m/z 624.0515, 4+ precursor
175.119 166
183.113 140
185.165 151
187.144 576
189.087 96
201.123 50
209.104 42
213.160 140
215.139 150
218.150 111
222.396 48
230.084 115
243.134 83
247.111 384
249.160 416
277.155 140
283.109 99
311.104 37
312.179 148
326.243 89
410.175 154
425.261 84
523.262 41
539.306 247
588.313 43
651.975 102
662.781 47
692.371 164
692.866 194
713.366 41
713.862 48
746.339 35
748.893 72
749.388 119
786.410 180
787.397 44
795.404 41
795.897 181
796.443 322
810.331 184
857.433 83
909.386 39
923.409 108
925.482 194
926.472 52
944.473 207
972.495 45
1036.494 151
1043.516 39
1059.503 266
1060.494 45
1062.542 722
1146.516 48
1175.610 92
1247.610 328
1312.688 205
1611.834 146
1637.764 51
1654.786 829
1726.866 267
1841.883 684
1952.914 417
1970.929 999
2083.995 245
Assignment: VM[+15.9949]YLEDDDIAHIHEGSLNIHR - 0.99
Formula: C107H165N31O36S
Intensity explained: 58%
Organism: Sordaria macrospora
Fragment annotation: 175.119 y1, 183.113 b2-CH4SO, 201.123 internal-SL, 209.104 internal-AH, 215.139 internal-LE-CO, 243.134 internal-LE, 247.111 b2, 249.160 internal-YL-CO, 277.155 internal-YL, 283.109 internal-M[+15.9949]Y-CO, 311.104 internal-M[+15.9949]Y, 312.179 y2, 410.175 b3, 425.261 y3, 523.262 b4, 539.306 y4, 588.313 y10^2+, 692.371 y12^2+, 796.443 y7, 925.482 y8, 1062.542 y9, 1175.610 y10, 1312.688 y11, 1611.834 y14, 1726.866 y15, 1841.883 y16, 1952.914 y17-H2O, 1970.929 y17, 2083.995 y18

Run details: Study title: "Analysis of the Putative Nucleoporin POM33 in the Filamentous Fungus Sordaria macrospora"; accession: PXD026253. In terms of species, the sample is from Sordaria macrospora. Recorded for this sample: material: mycelium; medium: biomalt maize medium (BMM), liquid; time: 3 days growth; extract: anti-TagRFP-T pulldown, in-gel tryptic digest. Proteolysis: trypsin. For these measurements the instrument was Q Exactive HF. Charge deconvolution was applied to those fragments whose charge was readable.